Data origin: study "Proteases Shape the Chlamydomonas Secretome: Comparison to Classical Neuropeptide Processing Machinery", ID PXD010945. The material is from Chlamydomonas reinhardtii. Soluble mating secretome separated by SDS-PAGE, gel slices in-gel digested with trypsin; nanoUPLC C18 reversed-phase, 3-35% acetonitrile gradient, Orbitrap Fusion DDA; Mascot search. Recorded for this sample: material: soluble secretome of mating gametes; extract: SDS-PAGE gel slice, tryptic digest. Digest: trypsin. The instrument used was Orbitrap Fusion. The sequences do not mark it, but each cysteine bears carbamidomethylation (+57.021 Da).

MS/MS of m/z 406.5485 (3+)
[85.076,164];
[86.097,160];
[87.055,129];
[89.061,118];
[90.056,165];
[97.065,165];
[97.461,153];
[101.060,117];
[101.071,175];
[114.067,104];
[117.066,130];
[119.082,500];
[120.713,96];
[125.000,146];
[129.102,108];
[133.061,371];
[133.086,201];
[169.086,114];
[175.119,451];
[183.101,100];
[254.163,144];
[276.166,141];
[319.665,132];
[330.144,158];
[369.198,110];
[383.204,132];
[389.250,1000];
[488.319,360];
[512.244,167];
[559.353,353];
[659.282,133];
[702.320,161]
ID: RPEEM[Oxidation]AVLTR [high, 99%]
Monoisotopic mass: 1216.6234 Da
Intensity explained: 50%
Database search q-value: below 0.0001
Measured neutral mass: 1216.624 Da
Fragment matches:
[85.076,164] none;
[86.097,160] Imm-L/I;
[87.055,129] none;
[89.061,118] none;
[90.056,165] none;
[97.065,165] none;
[97.461,153] none;
[101.060,117] none;
[101.071,175] none;
[114.067,104] none;
[117.066,130] none;
[119.082,500] none;
[120.713,96] none;
[125.000,146] none;
[129.102,108] none;
[133.061,371] none;
[133.086,201] none;
[169.086,114] none;
[175.119,451] y1;
[183.101,100] b3-H2O++;
[254.163,144] b2;
[276.166,141] y2;
[319.665,132] none;
[330.144,158] b5++;
[369.198,110] none;
[383.204,132] b3;
[389.250,1000] y3;
[488.319,360] y4;
[512.244,167] b4;
[559.353,353] y5;
[659.282,133] b5;
[702.320,161] none